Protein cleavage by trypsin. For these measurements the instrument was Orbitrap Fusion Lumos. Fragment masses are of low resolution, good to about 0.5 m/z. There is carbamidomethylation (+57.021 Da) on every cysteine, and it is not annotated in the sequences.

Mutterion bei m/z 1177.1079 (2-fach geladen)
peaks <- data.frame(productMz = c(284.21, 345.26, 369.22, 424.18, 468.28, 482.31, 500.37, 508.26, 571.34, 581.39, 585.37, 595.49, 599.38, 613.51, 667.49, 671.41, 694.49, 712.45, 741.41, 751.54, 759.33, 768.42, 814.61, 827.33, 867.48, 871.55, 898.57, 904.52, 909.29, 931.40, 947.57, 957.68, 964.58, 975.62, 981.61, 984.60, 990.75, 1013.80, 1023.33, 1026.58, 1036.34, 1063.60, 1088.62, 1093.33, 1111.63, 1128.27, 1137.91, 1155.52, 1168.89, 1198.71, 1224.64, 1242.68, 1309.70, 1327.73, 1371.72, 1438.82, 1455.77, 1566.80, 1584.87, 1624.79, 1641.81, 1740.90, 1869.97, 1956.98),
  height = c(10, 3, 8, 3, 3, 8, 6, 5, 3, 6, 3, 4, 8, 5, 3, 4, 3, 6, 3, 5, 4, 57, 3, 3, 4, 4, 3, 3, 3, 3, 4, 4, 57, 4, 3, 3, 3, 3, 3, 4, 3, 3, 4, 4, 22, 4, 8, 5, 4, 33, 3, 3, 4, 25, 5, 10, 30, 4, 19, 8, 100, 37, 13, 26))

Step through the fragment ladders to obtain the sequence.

The precursor, m/z 1177.1079 with charge state 2+, has neutral mass 2352.201 Da.

Stepping through the y ions from the C-terminus, beginning from water plus a proton (19.018):
y ion 345.26: +326.24 = a gap consistent with Y + Y
y ion 508.26: +163.00 = Y
y ion 671.41: +163.15 = Y
y ion 768.42: +97.01 = P
y ion 867.48: +99.06 = V
y ion 964.58: +97.10 = P
y ion 1111.63: +147.05 = F
y ion 1198.71: +87.08 = S
y ion 1327.73: +129.02 = E
y ion 1455.77: +128.04 = K/Q
y ion 1584.87: +129.10 = E
y ion 1641.81: +56.94 = G
y ion 1740.90: +99.09 = V
y ion 1869.97: +129.07 = E
y ion 1956.98: +87.01 = S
Mass difference, last y ion to MH+: 396.23 = a stretch that the mass alone does not identify

b ions: N-terminus first, starting mass one proton (1.007):
b ion 284.21: +283.20 = a gap, perhaps P + W
b ion 613.51: +329.30 = a stretch that the mass alone does not identify
b ion 712.45: +98.94 = V
b ion 898.57: +186.12 = a gap, perhaps W, or A + D, or E + G, or S + V
b ion 1026.58: +128.01 = K/Q
b ion 1155.52: +128.94 = E
b ion 1242.68: +87.16 = S

Given the precursor mass, the b ion at 284.21 and the y ion at 1956.98 break bonds that are 113.03 apart: L/I

These steps get as far as <283.20>LSEVGE(K/Q)ESFPVPYY<326.24>, leaving the gaps open. Each L may be isoleucine.

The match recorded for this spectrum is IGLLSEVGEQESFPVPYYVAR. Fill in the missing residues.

IGL accounts for the 283.20 gap (calc. 283.190).
VAR accounts for the 326.24 gap (calc. 326.207).
The whole peptide comes to 2352.200 Da, against 2352.201 measured.

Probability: 99%
Annotated peaks:
284.21 → b3
345.26 → y3
369.22 → a4
508.26 → y4
585.37 → a6
595.49 → b6-H2O
613.51 → b6
671.41 → y5
694.49 → b7-H2O
712.45 → b7
741.41 → a8
768.42 → y6
867.48 → y7
898.57 → b9
947.57 → y8-NH3
964.58 → y8
1026.58 → b10
1111.63 → y9
1155.52 → b11
1198.71 → y10
1224.64 → b12-H2O
1242.68 → b12
1309.70 → y11-H2O
1327.73 → y11
1371.72 → b13-H2O
1438.82 → y12-NH3
1455.77 → y12
1566.80 → y13-H2O
1584.87 → y13
1624.79 → y14-NH3
1641.81 → y14
1740.90 → y15
1869.97 → y16
1956.98 → y17